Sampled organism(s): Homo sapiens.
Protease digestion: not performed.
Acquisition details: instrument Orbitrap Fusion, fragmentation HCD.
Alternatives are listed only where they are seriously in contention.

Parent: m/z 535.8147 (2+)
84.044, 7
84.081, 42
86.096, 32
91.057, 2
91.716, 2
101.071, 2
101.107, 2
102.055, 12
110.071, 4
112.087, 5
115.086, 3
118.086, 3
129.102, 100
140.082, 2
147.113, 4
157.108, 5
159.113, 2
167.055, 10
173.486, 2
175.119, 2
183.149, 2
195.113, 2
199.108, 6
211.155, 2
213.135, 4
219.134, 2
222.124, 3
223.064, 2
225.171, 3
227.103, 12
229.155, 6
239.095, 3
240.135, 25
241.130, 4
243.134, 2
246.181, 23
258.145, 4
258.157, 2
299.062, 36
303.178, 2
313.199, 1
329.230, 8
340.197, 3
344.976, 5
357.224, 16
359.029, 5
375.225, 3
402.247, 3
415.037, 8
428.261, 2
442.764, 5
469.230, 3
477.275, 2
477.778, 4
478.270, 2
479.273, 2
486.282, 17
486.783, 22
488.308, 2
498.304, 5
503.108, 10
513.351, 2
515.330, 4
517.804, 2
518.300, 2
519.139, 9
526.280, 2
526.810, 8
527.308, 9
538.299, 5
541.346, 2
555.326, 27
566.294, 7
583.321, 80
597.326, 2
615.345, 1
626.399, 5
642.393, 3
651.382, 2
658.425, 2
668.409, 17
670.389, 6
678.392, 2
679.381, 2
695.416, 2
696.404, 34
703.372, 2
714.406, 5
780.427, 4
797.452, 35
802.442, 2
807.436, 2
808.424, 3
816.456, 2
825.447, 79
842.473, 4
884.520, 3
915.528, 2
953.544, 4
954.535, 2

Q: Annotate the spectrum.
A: y1 +V at 118.086, y2 +K at 246.181, y3 +E at 375.225, y4 +I at 488.308, y6 +PE at 714.406, b2 +RT at 258.157, b3 +V at 357.224, b5 +PE at 583.321, b6 +I at 696.404, b7 +E at 825.447, b8 +K at 953.544, b8(2+) at 477.275, y2-NH3 at 229.155, b2-NH3 at 241.130, b3-NH3 at 340.197, b5-NH3 at 566.294, b6-H2O at 678.392, b6-NH3 at 679.381, b7-H2O at 807.436, b7-NH3 at 808.424, a3 at 329.230, a5 at 555.326, a6 at 668.409, a7 at 797.452, precursor-H2O(2+) at 526.810, int. PEIE at 469.230, int. PEIEK at 597.326, immonium E-H2O at 84.044, immonium K-NH3 at 84.081, immonium L/I at 86.096, immonium K at 101.107, immonium E at 102.055, immonium R-NH3 at 112.087, precursor-H2O(2+) iso1 at 527.308

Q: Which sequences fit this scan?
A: RTVPEIEKV
Confidence: near certain, 99%